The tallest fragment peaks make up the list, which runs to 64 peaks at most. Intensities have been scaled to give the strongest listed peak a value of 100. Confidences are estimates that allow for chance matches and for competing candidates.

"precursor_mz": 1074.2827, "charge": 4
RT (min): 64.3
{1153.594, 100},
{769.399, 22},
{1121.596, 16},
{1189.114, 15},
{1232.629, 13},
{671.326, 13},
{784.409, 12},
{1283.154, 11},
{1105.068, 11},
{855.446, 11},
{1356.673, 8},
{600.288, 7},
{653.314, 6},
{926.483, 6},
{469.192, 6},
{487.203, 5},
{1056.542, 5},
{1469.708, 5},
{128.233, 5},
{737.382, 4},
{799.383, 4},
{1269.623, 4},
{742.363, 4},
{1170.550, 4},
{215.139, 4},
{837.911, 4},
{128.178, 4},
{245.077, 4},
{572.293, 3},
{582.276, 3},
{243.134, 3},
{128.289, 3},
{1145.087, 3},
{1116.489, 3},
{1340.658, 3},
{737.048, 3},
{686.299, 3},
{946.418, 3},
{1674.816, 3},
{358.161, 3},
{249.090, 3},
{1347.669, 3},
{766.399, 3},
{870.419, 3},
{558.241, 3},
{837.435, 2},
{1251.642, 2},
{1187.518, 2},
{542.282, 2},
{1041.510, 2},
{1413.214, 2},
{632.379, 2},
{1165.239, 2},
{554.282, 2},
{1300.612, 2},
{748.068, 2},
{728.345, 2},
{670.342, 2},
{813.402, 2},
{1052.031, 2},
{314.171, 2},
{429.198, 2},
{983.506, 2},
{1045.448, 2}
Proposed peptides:
1) ELEDIALAADEVAELM(+15.99)TSAPPPQLVGPSAEM(+15.99)REEIQNIGK - 0.98
Mods: oxidation on M16 and oxidation on M31 | Molecular formula: C183H301N47O67S2 | Calculated monoisotopic mass: 4293.1032 Da | Precursor mass error: -0.4 ppm | Share of listed intensity explained: 85% | Backbone bonds with an ion: 20 of 39 | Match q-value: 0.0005 | Source protein: Condensin complex subunit dpy-26 (dpy-26, G5EGE9) | Protein positions: 710-749 | Organism: Caenorhabditis elegans | Neutral mass: 4293.102 Da | Residues whose order the peaks leave open: E1-L2, E3-D4, P22-V25, G26-K40
Peak annotations:
215.139 a2
243.134 b2
245.077 internal-ED
249.090 internal-M(+15.99)T
314.171 internal-AEL
358.161 internal-LED
429.198 internal-EDIA
469.192 b4-H2O
487.203 b4
572.293 a5
582.276 b5-H2O
600.288 b5
632.379 internal-PPPQLV
653.314 b6-H2O
671.326 b6
737.048 y20+++
737.382 y20+++ 13C
766.399 b7-H2O
769.399 y21+++
784.409 b7
837.435 b8-H2O
837.911 y15++
855.446 b8
926.483 b9
1041.510 b10
1056.542 y19++
1105.068 y20++
1121.596 y21-CH4SO++
1145.087 y21-NH3++
1153.594 y21++
1170.550 b11
1189.114 y22++
1232.629 y23++
1269.623 b12
1283.154 y24++
1340.658 b13
1347.669 y25-H2O++
1356.673 y25++
1413.214 y26++
1469.708 b14
1674.816 y15

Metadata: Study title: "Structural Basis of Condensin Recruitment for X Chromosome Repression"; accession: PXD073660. Organism(s): Caenorhabditis elegans. The protease here was trypsin. These spectra were measured on Orbitrap Ascend.